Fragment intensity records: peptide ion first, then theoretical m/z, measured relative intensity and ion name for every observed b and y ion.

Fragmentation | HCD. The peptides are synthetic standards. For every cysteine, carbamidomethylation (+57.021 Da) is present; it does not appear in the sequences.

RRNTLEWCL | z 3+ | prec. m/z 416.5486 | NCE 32
132.102 264 y1+
214.130 24 b3++
264.654 60 b4++
292.133 24 y2+
313.210 15 b2+
321.196 85 b5++
385.717 999 b6++
478.757 170 b7++
558.772 63 b8++
770.427 67 b6+

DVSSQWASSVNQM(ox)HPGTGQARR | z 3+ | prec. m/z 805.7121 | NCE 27
175.119 48 y1+
215.103 261 b2+
302.135 141 b3+
389.167 35 b4+
421.733 196 y8++
517.225 50 b5+
684.831 98 y12++
774.342 37 b7+
777.881 162 y14++
821.397 571 y15++
856.916 999 y16++
949.956 991 y17++
1013.985 306 y18++
1057.501 259 y19++
1101.017 608 y20++

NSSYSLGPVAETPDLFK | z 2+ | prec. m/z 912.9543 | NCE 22
147.113 82 y1+
202.082 66 b2+
289.114 53 b3+
294.181 40 y2+
539.210 70 b5+
619.345 121 y5+
652.294 114 b6+
687.369 30 y13++
709.315 99 b7+
720.393 102 y6+
768.901 37 y14++
849.435 127 y7+
905.436 999 b9+
920.472 155 y8+
976.473 24 b10+
1105.516 35 b11+
1116.594 413 y10+
1173.615 638 y11+
1286.699 129 y12+
1373.731 195 y13+
1536.794 54 y14+
1678.796 31 b16+

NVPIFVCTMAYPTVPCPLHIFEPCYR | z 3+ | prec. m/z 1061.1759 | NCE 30
175.119 156 y1+
214.119 189 b2+
311.171 149 b3+
595.266 550 y4+
666.332 168 y10++
746.347 106 y11++
794.874 983 y12++
871.377 556 y6+
943.458 999 y15++
984.461 364 y7+
1024.990 376 y16++
1060.508 114 y17++
1121.520 282 y8+
1176.552 141 y19++
1331.656 196 y10+
1588.740 783 y12+

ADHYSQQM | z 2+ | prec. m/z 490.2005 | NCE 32
150.058 731 y1+
187.071 24 b2+
278.117 129 y2+
287.616 29 b5++
324.130 999 b3+
351.646 326 b6++
415.675 20 b7++
487.194 529 b4+
574.226 500 b5+
656.271 47 y5+
702.284 330 b6+
830.343 94 b7+

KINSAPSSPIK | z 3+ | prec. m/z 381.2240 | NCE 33
147.113 403 y1+
179.128 28 y3++
222.644 5 y4++
242.186 71 b2+
260.197 135 y2+
314.687 315 y6++
356.229 166 b3+
357.250 796 y3+
443.261 687 b4+
444.282 398 y4+
498.280 17 b10++
514.298 197 b5+
531.314 438 y5+
611.351 46 b6+
628.366 999 y6+

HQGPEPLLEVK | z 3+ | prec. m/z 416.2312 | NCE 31
147.113 183 y1+
210.603 79 b4++
246.181 284 y2+
266.125 347 b2+
275.124 25 b5++
323.146 999 b3+
349.726 256 y6++
375.224 82 y3+
420.199 20 b4+
488.308 379 y4+
549.242 480 b5+
601.392 214 y5+
698.445 466 y6+
759.378 20 b7+

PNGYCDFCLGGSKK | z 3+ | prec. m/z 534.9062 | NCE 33
147.113 271 y1+
212.103 139 b2+
238.645 54 y5++
269.124 86 b3+
275.208 94 y2+
295.187 63 y6++
362.240 35 y3+
375.202 86 y7++
419.261 118 y4+
432.188 154 b4+
448.737 71 y8++
476.283 999 y5+
506.250 46 y9++
586.265 99 y10++
589.367 584 y6+
592.218 82 b5+
696.308 181 y12++
707.245 667 b6+
749.397 368 y7+
753.329 125 y13++
854.314 156 b7+
896.466 116 y8+
1011.493 80 y9+
1014.344 63 b8+
1171.523 51 y10+

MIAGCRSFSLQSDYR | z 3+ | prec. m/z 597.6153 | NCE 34
175.119 197 y1+
245.132 159 b2+
338.182 763 y2+
540.241 67 y4+
562.273 23 b10++
629.812 22 y10++
668.300 82 y5+
709.828 37 y11++
738.338 198 y12++
773.857 999 y13++
781.384 92 y6+
830.399 170 y14++
868.416 70 y7+
1010.455 42 b9+
1015.484 31 y8+
1102.516 54 y9+

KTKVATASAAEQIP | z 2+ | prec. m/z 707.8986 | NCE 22
116.071 25 y1+
229.155 24 y2+
230.150 7 b2+
358.245 6 b3+
457.313 9 b4+
529.796 8 b11++
593.825 270 b12++
650.367 999 b13++
700.435 17 b7+
929.541 10 b10+
1058.584 11 b11+
1186.643 45 b12+
1299.727 23 b13+

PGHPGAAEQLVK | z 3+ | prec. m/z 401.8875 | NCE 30
146.574 30 b3++
147.113 539 y1+
155.081 197 b2+
223.611 707 b5++
246.181 299 y2+
259.130 386 b6++
292.140 999 b3+
294.648 207 b7++
359.169 292 b8++
359.265 160 y3+
389.193 14 b4+
423.199 411 b9++
446.215 170 b5+
456.761 349 y9++
487.324 182 y4+
517.252 241 b6+
553.801 29 y11++
588.289 242 b7+
616.366 249 y5+
687.404 360 y6+
717.331 286 b8+
758.441 248 y7+
815.462 457 y8+
845.390 418 b9+
912.515 267 y9+
958.474 85 b10+

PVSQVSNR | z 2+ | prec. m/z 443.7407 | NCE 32
175.119 128 y1+
197.128 159 b2+
284.160 26 b3+
376.194 110 y3+
475.262 110 y4+
603.321 80 y5+
690.353 999 y6+
789.421 244 y7+